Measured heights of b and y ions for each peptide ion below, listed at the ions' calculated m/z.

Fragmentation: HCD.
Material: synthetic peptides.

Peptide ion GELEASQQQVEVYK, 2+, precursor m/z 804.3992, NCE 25
1108.563: 100 y9
1179.600: 87 y10
310.176: 68 y2
300.155: 51 b3
538.287: 49 y4
893.473: 43 y7
429.198: 34 b4
1021.531: 33 y8
187.071: 32 b2
409.245: 32 y3
711.367: 30 y12^2
1308.643: 30 y11
765.414: 27 y6
500.235: 26 b5
637.356: 24 y5
147.113: 23 y1
654.825: 13 y11^2
587.267: 12 b6
1298.622: 12 b12
1070.511: 11 b10
1199.554: 9 b11
715.326: 8 b7
843.384: 8 b8
590.304: 7 y10^2
971.443: 7 b9
554.785: 5 y9^2
1421.727: 4 y12
1461.686: 4 b13
511.269: 2 y8^2

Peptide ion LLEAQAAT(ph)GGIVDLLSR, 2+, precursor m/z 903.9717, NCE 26
1252.630: 100 y12
929.541: 82 y9
603.346: 72 y5
1181.593: 57 y11
702.414: 55 y6
555.314: 52 b5
227.175: 51 b2
790.888: 48 y15^2
375.235: 47 y3
488.319: 42 y4
356.218: 38 b3
1110.555: 38 y10
262.151: 37 y2
427.255: 36 b4
626.351: 29 b6
1105.529: 25 b11
175.119: 19 y1

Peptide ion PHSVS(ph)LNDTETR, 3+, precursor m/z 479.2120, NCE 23
621.284: 100 y5
506.257: 81 y4
405.209: 79 y3
735.327: 73 y6
465.689: 48 b8^2
588.218: 48 b5
276.167: 36 y2
701.302: 33 b6
408.176: 31 b7^2
368.167: 22 y6^2
516.213: 18 b9^2
351.155: 12 b6^2
294.613: 11 b5^2
815.345: 11 b7
235.119: 9 b2
253.632: 9 y4^2
424.709: 9 y7^2
175.119: 6 y1
508.208: 6 y8^2
930.372: 6 b8
311.146: 5 y5^2
631.258: 2 b11^2
848.411: 2 y7
203.108: 1 y3^2

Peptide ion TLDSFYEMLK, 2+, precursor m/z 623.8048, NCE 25
1032.471: 100 y8
215.139: 36 b2
917.444: 20 y7
683.343: 11 y5
330.166: 10 b3
830.412: 9 y6
520.280: 4 y4
147.113: 3 y1
391.237: 3 y3
1145.555: 3 y9
260.197: 2 y2
417.198: 2 b4
564.266: 2 b5
573.281: 2 y9^2